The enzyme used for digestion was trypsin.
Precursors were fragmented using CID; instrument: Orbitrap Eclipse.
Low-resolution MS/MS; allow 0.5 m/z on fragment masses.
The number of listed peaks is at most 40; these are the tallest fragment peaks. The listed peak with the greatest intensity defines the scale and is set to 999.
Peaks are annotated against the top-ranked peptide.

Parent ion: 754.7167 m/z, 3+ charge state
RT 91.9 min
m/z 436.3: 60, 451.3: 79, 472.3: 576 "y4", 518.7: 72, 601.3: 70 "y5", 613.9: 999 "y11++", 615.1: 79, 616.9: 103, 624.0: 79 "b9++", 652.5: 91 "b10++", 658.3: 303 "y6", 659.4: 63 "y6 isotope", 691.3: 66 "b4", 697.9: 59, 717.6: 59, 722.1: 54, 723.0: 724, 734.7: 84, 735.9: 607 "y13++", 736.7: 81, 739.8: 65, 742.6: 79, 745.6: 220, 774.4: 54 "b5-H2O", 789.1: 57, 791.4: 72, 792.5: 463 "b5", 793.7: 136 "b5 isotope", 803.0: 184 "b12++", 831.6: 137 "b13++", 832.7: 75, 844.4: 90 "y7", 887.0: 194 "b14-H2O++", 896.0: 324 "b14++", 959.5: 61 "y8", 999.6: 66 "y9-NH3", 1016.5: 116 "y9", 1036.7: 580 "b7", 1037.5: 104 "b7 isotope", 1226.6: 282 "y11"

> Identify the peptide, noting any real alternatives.
[TMTpro]-DLTGTPFPLGDWGEPAER
Est. probability: 99%